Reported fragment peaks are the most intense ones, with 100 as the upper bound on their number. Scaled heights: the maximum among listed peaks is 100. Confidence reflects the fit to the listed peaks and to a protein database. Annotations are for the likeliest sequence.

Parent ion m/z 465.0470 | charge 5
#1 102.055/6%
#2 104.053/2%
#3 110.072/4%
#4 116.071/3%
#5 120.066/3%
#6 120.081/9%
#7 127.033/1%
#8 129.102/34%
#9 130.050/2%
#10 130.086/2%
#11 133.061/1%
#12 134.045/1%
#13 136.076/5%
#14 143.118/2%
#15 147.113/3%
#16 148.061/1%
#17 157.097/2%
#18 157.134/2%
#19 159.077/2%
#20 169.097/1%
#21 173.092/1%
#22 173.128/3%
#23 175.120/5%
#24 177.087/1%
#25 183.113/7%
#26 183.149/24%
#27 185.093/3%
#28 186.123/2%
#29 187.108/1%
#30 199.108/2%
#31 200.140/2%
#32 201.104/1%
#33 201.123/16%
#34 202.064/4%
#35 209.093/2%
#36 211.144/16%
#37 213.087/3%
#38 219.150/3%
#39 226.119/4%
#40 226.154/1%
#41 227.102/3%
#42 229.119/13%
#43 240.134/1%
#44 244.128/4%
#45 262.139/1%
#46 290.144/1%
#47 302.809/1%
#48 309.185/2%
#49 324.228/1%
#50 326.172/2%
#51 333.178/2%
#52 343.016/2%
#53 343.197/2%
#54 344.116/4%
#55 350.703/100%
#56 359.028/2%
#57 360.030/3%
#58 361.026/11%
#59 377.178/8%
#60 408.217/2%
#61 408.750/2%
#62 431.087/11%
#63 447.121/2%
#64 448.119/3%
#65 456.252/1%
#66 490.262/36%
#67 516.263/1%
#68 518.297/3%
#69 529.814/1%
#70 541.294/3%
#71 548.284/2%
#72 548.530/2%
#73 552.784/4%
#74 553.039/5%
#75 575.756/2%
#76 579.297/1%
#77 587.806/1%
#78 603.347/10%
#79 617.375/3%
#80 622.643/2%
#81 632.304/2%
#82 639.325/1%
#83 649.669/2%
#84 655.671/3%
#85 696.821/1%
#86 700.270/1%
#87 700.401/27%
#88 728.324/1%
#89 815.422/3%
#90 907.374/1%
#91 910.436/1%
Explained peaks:
147.11 y1
262.14 y2
333.18 y3
518.30 y5
309.19 y6++
408.75 y8++
529.81 y10++
541.29 y14+++
622.64 y16+++
655.67 y17+++
229.12 b2
632.30 b10++
129.10 y1-H2O
130.09 y1-NH3
244.13 y2-H2O
201.12 a2
102.06 imm. E
136.08 imm. Y
Putative IDs:
- IDKVDEERYDLEAKVGKADK (0.90)
Calculated mass: 2320.1911 Da
Mass error: +3.3 ppm
Matched intensity: 21%
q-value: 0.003
Protein match: Troponin I (B9VJM2)
Protein positions: 68-87
Observed mass: 2320.199 Da
Stretches of unproven order: I1-D2, D5-E6, E7-D10, L11-E12, A13-K14, G16-K17

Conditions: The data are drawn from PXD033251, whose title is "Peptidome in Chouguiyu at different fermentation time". The sample was taken from Siniperca chuatsi. Sample conditions: material: fermented fish (Chouguiyu); treatment: spontaneous fermentation; time: 8 days fermentation; extract: peptide extract (0.01 M HCl, ethanol deproteinised). The samples were not digested with a protease. Fragmentation by HCD; spectra measured on Q Exactive HF.